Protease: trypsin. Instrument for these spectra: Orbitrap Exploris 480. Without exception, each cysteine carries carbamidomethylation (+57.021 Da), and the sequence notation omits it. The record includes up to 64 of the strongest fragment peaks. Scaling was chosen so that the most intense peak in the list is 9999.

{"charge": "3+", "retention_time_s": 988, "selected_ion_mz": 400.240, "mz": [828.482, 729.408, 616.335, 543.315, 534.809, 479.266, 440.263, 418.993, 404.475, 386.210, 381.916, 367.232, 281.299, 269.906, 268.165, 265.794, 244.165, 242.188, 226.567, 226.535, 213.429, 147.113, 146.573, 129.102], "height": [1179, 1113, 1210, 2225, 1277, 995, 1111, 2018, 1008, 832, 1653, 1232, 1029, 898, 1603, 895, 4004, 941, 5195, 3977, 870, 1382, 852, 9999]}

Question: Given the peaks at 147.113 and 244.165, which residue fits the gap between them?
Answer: Observed 97.052, residue mass 97.053, matched to proline (P).

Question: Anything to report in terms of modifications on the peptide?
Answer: Negative.

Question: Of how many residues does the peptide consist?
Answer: 10 residues in total.

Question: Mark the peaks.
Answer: 147.113 y1+ +K, 244.165 y2+ +P, 616.335 y5+ +KDE, 729.408 y6+ +L, 828.482 y7+ +V, 479.266 y8++ +E, 543.315 y9++ +K, 242.188 b2+ +IK, 129.102 y1-H2O+, 534.809 y9-NH3++

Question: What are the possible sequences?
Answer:
1) IKEVLKDEPK | confident